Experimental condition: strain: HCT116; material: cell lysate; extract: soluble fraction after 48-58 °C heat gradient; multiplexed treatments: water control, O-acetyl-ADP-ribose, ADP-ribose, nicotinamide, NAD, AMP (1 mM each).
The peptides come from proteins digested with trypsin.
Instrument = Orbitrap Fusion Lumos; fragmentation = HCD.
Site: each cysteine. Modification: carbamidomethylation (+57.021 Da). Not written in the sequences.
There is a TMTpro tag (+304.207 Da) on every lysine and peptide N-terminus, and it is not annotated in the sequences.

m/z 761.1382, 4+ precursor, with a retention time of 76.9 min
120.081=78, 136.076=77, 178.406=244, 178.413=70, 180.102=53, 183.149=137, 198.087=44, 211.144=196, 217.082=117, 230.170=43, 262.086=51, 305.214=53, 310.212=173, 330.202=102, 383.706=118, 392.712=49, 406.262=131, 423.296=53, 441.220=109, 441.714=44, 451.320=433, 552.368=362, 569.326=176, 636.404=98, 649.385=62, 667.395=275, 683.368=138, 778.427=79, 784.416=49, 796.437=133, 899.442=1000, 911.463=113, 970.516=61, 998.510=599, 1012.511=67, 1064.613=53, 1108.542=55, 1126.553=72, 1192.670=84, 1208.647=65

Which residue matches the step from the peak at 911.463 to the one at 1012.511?
With a residue mass of 101.048, threonine (T) matches the gap of 101.048.

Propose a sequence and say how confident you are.
TYNTDVPLVLM(ox)NSFNTDEDTK [99%]

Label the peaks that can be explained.
451.320: y1 +K, 552.368: y2 +T, 667.395: y3 +D, 796.437: y4 +E, 911.463: y5 +D, 1012.511: y6 +T, 1126.553: y7 +N, 406.262: b1 +T, 569.326: b2 +Y, 683.368: b3 +N, 784.416: b4 +T, 899.442: b5 +D, 998.510: b6 +V, 1208.647: b8 +PL, 649.385: y3-H2O, 778.427: y4-H2O, 1108.542: y7-H2O, 970.516: a6, 183.149: int. PL-CO, 211.144: int. PL, 217.082: int. TD, 262.086: int. M(ox)N, 310.212: int. VPL, 423.296: int. PLVL, 120.081: immonium F, 136.076: immonium Y, 305.214: cleaved tag

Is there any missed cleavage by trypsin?
Missed cleavages: none.

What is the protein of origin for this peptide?
UTP--glucose-1-phosphate uridylyltransferase (UGP2, Q16851), residues 152 to 172.

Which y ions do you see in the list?
y1, y2, y3, y4, y5, y6 and y7.